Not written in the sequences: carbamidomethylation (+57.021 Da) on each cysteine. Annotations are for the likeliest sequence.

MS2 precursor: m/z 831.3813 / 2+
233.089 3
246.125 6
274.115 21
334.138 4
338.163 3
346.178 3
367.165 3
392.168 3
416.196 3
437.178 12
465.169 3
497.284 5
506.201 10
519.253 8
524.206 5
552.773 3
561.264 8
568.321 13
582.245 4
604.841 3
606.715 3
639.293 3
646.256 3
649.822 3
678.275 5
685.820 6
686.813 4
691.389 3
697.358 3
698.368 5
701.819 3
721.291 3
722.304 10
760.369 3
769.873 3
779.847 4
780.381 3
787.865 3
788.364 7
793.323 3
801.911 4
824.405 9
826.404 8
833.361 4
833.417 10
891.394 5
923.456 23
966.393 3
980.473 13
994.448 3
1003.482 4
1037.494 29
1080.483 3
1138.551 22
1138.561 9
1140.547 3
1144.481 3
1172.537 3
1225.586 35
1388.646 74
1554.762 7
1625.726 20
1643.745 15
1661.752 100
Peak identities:
y4	497.284
y5	568.321
y6	697.358
y7	826.404
y8	923.456
y9	980.473
y10	1037.494
y10 2+	519.253
y11	1138.551
y12	1225.586
y13	1388.646
y14 2+	787.865
b2	274.115
b3	437.178
b4	524.206
y11-NH3 2+	561.264
y13-H2O 2+	685.820
b4-H2O	506.201
b7-H2O	721.291
a2	246.125
parent	1661.752
Candidate: SWYSTGGPEEAHNVK - near certain
Modifications: none
Elemental formula: C73H104N20O25
Monoisotopic mass: 1660.7481 Da
Mass error: -0.1 ppm

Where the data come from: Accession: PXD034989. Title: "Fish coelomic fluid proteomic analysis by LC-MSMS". The digesting enzyme was trypsin. For these measurements the instrument was timsTOF Pro.